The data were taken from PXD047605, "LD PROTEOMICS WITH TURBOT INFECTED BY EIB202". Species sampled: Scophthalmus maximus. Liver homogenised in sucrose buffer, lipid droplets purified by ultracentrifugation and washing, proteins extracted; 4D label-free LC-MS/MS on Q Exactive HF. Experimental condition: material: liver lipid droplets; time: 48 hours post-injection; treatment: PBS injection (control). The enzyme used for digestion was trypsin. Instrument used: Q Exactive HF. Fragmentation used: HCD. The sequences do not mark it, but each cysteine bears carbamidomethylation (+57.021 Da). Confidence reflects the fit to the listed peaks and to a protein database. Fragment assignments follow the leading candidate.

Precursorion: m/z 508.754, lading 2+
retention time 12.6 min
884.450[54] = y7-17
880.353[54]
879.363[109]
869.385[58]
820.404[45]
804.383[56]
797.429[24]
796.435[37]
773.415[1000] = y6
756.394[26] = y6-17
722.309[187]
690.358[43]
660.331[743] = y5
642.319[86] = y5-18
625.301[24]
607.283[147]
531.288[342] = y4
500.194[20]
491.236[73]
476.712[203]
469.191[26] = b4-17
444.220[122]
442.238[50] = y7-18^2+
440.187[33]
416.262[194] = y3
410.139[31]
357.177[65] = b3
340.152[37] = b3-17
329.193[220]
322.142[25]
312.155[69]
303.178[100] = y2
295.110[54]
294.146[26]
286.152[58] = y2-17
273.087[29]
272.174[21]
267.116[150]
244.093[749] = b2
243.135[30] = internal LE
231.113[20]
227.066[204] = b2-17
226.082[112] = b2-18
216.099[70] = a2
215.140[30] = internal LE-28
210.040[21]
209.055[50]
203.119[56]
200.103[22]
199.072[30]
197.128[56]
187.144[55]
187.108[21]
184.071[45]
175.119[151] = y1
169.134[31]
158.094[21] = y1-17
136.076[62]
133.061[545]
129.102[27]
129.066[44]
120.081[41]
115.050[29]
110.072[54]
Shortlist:
  DQLEDIQR 0.99
Chemical formula: C41H69N13O17; Intensity explained: 57%; Cleavages seen: 6 of 7; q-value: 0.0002; Protein: Uncharacterized protein (A0A8D3B7M5); Protein's organism: Scophthalmus maximus; Neutral mass: 1015.493 Da; Order not shown by the fragments: D1-Q2